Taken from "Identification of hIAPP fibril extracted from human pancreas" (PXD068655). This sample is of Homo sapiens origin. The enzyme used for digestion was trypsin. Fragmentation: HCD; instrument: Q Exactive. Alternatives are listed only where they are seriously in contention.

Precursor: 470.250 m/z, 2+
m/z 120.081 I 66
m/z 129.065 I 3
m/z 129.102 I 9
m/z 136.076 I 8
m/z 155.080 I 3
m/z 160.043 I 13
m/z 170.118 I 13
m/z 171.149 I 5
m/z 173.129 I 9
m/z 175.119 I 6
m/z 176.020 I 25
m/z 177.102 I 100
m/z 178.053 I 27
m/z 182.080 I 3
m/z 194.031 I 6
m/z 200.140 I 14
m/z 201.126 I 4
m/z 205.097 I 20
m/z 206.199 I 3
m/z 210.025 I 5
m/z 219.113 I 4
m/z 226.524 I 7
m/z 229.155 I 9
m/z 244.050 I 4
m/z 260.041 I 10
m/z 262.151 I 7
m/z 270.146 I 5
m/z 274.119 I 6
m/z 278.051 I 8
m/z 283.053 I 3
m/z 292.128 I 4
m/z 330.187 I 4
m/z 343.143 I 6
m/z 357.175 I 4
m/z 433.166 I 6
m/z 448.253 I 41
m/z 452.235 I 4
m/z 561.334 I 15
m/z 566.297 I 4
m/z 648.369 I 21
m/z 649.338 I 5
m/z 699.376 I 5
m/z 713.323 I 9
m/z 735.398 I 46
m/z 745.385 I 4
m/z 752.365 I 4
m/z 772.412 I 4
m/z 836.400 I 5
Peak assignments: 175.119 y1 +R; 262.151 y2 +S; 448.253 y4 +SV; 561.334 y5 +I; 648.369 y6 +S; 735.398 y7 +S; 205.097 b2 +GF; 292.128 b3 +S; 274.119 b3-H2O; 177.102 a2; 120.081 Imm-F
What it could be:
* GFSSISVSR (prob. 0.99)
Modified residues: none | Bonds covered: 6 of 8 | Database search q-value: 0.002 | Neutral mass: 938.485 Da